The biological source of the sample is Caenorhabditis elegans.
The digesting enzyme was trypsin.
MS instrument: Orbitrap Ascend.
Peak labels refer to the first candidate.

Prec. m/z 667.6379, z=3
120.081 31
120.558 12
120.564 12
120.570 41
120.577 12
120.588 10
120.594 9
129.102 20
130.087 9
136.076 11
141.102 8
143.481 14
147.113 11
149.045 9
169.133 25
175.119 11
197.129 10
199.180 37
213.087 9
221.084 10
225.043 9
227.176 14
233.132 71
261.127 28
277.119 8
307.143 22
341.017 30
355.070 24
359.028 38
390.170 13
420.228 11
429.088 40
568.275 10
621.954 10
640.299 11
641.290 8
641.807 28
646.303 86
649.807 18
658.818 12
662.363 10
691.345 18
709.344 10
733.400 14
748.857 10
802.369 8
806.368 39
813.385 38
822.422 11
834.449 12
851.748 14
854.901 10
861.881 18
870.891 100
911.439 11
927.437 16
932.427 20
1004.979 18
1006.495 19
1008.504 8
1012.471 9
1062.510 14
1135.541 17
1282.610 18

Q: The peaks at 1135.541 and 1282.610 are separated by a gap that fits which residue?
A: The gap is 147.069, which matches phenylalanine (F), residue mass 147.068.

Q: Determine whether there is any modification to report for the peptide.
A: Yes, it is modified: oxidation on M1, carbamidomethylation on D9 and carbamidomethylation on C15.

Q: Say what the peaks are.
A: 147.11 is y1 +K; 307.14 is y2 +C(cam); 420.23 is y3 +I; 662.36 is y5 +NK; 733.40 is y6 +A; 834.45 is y7 +T; 1006.50 is y8 +D(cam); 1135.54 is y9 +E; 568.28 is y9^2; 1282.61 is y10 +F; 641.81 is y10^2; 691.35 is y11^2 +V; 748.86 is y12^2 +D; 806.37 is y13^2 +D; 870.89 is y14^2 +E; 927.44 is y15^2 +L; 261.13 is b2 +M(ox)L; 390.17 is b3 +E; 129.10 is y1-18; 130.09 is y1-17; 861.88 is y14-18^2; 197.13 is b2-64; 233.13 is a2; 646.30 is precursor-64^3; 277.12 is int. FE; 120.08 is Imm-F

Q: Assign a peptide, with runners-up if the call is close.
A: {"M(ox)LEDDVFED(cam)TANKIC(cam)K": 0.90}